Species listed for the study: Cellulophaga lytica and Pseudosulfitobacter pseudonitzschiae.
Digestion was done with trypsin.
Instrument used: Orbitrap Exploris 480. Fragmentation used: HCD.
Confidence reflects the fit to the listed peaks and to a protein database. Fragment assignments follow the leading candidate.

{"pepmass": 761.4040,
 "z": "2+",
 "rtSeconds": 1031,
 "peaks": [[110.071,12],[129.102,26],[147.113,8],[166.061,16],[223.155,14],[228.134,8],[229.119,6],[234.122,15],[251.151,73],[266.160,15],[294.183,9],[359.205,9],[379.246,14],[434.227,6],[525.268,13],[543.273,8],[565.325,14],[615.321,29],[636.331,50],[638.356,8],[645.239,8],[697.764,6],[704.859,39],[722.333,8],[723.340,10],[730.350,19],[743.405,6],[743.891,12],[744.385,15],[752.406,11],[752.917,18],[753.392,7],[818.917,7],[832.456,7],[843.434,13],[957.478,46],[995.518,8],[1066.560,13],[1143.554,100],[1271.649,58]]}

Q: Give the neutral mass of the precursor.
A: With 1.00728 as the proton mass, (m/z − 1.00728) × 2 = 1520.793 Da.

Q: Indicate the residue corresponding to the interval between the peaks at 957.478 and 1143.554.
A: Delta = 186.076; match: tryptophan (W) (residue mass 186.079).

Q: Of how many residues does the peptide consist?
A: Residue count: 13.

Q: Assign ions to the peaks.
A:
y3+	359.205
y6+	615.321
y7+	730.350
y8+	843.434
y9+	957.478
y10+	1143.554
y11+	1271.649
y11++	636.331
y12++	704.859
b2+	251.151
b3+	379.246
b4+	565.325
a2+	223.155
int(NL)	228.134
int(LD)	229.119
int(HK)	266.160
H immonium	110.071

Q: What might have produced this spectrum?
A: LHKWNLDANAPSR - 99%

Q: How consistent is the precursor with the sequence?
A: Calculation gives m/z 761.3997, hence an error of +5.7 ppm.